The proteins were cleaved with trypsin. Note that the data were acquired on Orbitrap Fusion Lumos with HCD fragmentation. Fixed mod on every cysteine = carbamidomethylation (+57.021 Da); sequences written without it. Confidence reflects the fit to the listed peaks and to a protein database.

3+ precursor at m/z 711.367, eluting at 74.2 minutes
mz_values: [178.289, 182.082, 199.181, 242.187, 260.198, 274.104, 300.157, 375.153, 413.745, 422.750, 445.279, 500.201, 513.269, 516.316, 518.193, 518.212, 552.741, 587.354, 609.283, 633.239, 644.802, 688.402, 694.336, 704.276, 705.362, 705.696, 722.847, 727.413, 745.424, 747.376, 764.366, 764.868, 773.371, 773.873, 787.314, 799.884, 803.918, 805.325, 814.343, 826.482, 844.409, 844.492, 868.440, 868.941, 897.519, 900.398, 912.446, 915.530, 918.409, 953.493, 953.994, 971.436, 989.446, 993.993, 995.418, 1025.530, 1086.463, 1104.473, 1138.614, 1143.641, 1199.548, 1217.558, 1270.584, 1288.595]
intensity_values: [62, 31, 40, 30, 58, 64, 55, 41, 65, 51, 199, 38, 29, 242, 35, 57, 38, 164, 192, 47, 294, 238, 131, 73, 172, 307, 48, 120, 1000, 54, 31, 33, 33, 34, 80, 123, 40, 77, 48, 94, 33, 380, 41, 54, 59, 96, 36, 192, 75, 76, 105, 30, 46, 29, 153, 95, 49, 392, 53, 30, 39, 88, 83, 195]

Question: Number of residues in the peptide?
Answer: It has 22 residues.

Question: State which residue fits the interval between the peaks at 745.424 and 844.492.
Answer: The gap equals 99.068 and corresponds to valine (V), which has a residue mass of 99.068.

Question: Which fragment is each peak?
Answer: 260.198 is y2 +IK, 445.279 is y4 +GQ, 516.316 is y5 +A, 587.354 is y6 +A, 688.402 is y7 +T, 745.424 is y8 +G, 844.492 is y9 +V, 422.750 is y9++, 915.530 is y10 +A, 1143.641 is y12 +DL, 274.104 is b3 +SGE, 375.153 is b4 +T, 518.212 is b5 +E(+14.02), 633.239 is b6 +D, 704.276 is b7 +A, 805.325 is b8 +T, 918.409 is b9 +I, 989.446 is b10 +A, 1104.473 is b11 +D, 1217.558 is b12 +L, 1288.595 is b13 +A, 242.187 is y2-H2O, 727.413 is y8-H2O, 826.482 is y9-H2O, 413.745 is y9-H2O++, 897.519 is y10-H2O, 500.201 is b5-H2O, 787.314 is b8-H2O, 900.398 is b9-H2O, 971.436 is b10-H2O, 1086.463 is b11-H2O, 1199.548 is b12-H2O, 1270.584 is b13-H2O, 705.362 is precursor-H2O+++, 705.696 is precursor-NH3+++, 300.157 is int(IAD)

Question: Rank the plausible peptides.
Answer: SGETE(+14.02)DATIADLAVGTAAGQIK
Est. probability: 0.90